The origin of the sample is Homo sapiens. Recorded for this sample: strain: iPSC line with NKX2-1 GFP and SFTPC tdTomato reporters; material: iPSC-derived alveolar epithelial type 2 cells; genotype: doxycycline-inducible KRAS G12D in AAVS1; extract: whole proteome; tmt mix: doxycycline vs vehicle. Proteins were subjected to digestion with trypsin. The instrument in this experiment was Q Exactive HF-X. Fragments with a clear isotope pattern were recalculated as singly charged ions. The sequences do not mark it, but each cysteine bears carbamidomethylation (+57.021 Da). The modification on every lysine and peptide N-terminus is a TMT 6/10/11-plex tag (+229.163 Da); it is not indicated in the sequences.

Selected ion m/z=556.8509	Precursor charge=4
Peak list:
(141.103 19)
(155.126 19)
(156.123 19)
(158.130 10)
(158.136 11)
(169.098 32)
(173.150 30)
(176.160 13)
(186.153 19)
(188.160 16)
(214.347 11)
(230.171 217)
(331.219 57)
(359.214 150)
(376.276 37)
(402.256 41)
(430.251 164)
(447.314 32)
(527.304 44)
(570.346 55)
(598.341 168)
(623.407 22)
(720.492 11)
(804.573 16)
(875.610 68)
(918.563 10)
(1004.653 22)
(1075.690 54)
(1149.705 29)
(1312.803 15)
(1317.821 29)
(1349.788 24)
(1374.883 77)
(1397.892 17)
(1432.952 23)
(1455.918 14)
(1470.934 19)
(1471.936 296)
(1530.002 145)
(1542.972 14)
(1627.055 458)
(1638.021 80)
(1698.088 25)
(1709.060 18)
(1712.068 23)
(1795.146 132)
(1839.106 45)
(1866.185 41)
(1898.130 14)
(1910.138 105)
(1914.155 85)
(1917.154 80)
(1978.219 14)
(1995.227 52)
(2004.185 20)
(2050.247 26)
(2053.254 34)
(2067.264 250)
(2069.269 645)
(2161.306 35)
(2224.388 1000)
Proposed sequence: EAPAPPKAEAKAK
ID confidence: 0.99
Mods: only the fixed ones
Calculated mass: 2223.3762 Da
Intensity explained: 58%
Cleavages seen: 12 of 12
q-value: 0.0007
Source protein: Large ribosomal subunit protein uL23 (RPL23A, P62750)
Location: 8-20
Marked peaks: 376.276 y1+; 447.314 y2+; 804.573 y3+; 875.610 y4+; 1004.653 y5+; 1075.690 y6+; 1432.952 y7+; 1530.002 y8+; 1627.055 y9+; 1698.088 y10+; 1795.146 y11+; 1866.185 y12+; 359.214 b1+; 430.251 b2+; 527.304 b3+; 598.341 b4+; 1149.705 b7+; 1349.788 b9+; 331.219 a1+; 402.256 a2+; 570.346 a4+; 2224.388 prec+; 623.407 int. APPK; 230.171 tag ion